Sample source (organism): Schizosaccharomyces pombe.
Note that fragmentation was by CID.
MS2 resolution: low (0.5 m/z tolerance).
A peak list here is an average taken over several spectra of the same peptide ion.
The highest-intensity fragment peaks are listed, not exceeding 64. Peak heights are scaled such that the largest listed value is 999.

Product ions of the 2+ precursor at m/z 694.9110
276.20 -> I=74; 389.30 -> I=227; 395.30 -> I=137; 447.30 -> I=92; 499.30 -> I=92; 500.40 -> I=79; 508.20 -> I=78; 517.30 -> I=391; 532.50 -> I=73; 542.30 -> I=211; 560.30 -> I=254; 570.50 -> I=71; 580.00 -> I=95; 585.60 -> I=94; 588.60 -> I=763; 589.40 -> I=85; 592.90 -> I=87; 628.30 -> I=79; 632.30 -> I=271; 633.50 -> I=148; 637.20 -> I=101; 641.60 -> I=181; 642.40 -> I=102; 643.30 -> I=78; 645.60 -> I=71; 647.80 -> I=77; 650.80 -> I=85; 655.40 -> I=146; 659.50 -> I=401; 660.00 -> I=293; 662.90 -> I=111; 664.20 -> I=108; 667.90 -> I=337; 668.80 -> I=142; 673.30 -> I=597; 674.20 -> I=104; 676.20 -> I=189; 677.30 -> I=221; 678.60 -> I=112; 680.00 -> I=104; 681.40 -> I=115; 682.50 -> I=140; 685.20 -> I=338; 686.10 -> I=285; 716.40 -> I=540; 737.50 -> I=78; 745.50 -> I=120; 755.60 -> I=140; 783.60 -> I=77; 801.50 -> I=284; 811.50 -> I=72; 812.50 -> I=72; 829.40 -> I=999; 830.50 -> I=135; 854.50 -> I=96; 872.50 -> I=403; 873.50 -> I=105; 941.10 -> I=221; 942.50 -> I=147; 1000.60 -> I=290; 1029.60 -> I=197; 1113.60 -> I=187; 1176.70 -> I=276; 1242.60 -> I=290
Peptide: LVFSLIQAQLEK
Confidence: firm
Runners-up: none
Mods: none; Chemical formula: C65H109N15O18; Calculated mass: 1387.8075 Da; Cleavages seen: 10 of 11; Source protein: SWI/SNF and RSC complexes subunit ssr2 (ssr2, O14470); Residues: 391-402; Protein's organism: Schizosaccharomyces pombe; Order not shown by the fragments: L1-V2
Ions assigned:
276.20  y2
389.30  y3
447.30  b4
499.30  y4-18
517.30  y4
532.50  a5
542.30  b5-18
560.30  b5
655.40  b6-18
673.30  b6
674.20  b6 M+1
716.40  y6
783.60  b7-18
801.50  b7
811.50  y7-18
829.40  y7
830.50  y7 M+1
854.50  b8-18
872.50  b8
873.50  b8 M+1
942.50  y8
1000.60  b9
1029.60  y9
1113.60  b10
1176.70  y10
1242.60  b11